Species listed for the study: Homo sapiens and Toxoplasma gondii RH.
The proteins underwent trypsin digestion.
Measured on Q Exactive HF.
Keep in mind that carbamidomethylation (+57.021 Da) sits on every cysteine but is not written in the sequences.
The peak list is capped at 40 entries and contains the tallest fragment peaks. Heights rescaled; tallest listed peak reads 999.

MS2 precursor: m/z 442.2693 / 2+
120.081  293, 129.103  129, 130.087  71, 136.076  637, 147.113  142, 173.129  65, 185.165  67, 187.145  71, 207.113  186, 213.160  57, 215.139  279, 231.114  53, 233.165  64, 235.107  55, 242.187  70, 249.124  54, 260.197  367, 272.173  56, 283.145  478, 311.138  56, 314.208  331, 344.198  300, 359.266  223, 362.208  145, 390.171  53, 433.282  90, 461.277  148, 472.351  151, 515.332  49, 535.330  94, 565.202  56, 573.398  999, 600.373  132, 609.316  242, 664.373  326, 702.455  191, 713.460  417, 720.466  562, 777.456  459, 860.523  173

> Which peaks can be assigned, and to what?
{"147.113": "y1", "260.197": "y2", "359.266": "y3", "472.351": "y4", "573.398": "y5", "720.466": "y6", "311.138": "b2", "129.103": "y1-18", "130.087": "y1-17", "242.187": "y2-18", "702.455": "y6-18", "283.145": "a2", "185.165": "int(LV-28)", "187.145": "int(TL-28)", "213.160": "int(LV)", "215.139": "int(TL)", "231.114": "int(FT-18)", "249.124": "int(FT)", "314.208": "int(TLV)", "344.198": "int(FTL-18)", "362.208": "int(FTL)", "461.277": "int(FTLV)", "120.081": "Imm-F", "136.076": "Imm-Y"}

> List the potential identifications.
* YFTLVLK (0.99)

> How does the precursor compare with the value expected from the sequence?
Compared with the calculated m/z (442.2680), the error amounts to +2.9 ppm.

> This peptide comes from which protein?
Creatinase domain-containing protein (TGVEG_261600, V4ZDK2, Toxoplasma gondii), residues 683 to 689; number of other genes with the same peptide: 1.